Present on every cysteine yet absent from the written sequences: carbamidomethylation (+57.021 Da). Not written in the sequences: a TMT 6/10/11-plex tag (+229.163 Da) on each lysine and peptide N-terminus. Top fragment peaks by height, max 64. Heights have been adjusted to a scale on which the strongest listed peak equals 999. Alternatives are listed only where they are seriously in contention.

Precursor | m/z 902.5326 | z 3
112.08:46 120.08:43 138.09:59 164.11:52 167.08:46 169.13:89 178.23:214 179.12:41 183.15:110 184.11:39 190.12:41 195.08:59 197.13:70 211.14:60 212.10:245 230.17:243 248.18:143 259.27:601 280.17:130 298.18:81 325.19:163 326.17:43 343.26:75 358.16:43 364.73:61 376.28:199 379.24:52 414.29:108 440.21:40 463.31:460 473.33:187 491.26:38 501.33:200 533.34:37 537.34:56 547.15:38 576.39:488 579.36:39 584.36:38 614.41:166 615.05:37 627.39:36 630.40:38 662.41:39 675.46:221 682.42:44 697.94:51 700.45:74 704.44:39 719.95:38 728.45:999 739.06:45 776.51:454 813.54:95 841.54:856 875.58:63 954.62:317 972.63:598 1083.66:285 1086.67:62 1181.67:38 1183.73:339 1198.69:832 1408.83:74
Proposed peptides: {"LASLNILEDPLNPNPVTVLSK": "confident"}
Formula: C117[13C]8H211N27[15N]2O36 | Calculated mass: 2704.5781 Da | Explained intensity: 80% | Taxon: Bacillus subtilis | Precursor neutral mass: 2704.576 Da
Peaks accounted for: 169.13 (int PV-CO) | 183.15 (int PL-CO) | 184.11 (int NP-CO) | 197.13 (int PV) | 211.14 (int PL) | 212.10 (int NP) | 230.17 (cleaved tag) | 280.17 (int PVT-H2O) | 298.18 (int PVT) | 325.19 (int PLN) | 326.17 (int DPL) | 343.26 (b1+) | 358.16 (int LED) | 376.28 (y1+) | 414.29 (b2+) | 440.21 (int DPLN) | 463.31 (y2+) | 473.33 (a3+) | 501.33 (b3+) | 576.39 (y3+) | 614.41 (b4+) | 675.46 (y4+) | 700.45 (a5+) | 728.45 (b5+) | 776.51 (y5+) | 813.54 (a6+) | 841.54 (b6+) | 875.58 (y6+) | 954.62 (b7+) | 972.63 (y7+) | 1083.66 (b8+) | 1086.67 (y8+) | 1181.67 (b9-NH3+) | 1183.73 (y9+) | 1198.69 (b9+) | 1408.83 (b11+)

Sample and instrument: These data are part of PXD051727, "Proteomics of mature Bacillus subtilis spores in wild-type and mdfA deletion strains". Origin (species): Bacillus subtilis PY79. Experimental condition: strain: PY79; material: mature spores; extract: high pH reversed-phase peptide fraction; fraction: 7. Proteins were cut into peptides with trypsin. Instrument of acquisition: Orbitrap Fusion.